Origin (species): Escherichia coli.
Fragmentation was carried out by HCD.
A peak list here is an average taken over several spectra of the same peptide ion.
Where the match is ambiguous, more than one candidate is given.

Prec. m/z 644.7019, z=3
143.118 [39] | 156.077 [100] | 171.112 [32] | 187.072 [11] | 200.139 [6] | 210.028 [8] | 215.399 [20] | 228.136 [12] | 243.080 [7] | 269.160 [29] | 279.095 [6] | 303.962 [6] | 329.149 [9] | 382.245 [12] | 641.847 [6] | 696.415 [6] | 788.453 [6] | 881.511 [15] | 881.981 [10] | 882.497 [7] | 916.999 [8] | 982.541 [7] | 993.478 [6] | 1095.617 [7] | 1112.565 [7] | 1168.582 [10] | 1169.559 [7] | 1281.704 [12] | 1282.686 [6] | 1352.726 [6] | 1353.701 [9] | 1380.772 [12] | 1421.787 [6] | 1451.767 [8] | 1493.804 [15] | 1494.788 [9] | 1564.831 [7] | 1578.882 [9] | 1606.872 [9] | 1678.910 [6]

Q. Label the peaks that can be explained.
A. 156.077 [y1 +H], 269.160 [y2 +I], 382.245 [y3 +L], 696.415 [y13 2+], 788.453 [y15 2+ +AL], 916.999 [y18 2+ +AGE], 171.112 [b2 +VA], 228.136 [b3 +G], 881.511 [b9], 1281.704 [b13], 1451.767 [b15 +GL], 143.118 [a2], 200.139 [a3], 187.072 [int GE], 329.149 [int AGEA]

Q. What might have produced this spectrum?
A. VAGEALSRPVVSDGLVLIH, almost certain

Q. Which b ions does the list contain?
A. b2, b3, b9, b13 and b15.

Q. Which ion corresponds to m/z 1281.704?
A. The ion at m/z 1281.704 is b13, corresponding to the first 13 residues (VAGEALSRPVVSD), charge 1+.

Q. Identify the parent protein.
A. Outer membrane protein assembly factor BamB (bamB, P77774), residues 147 to 165.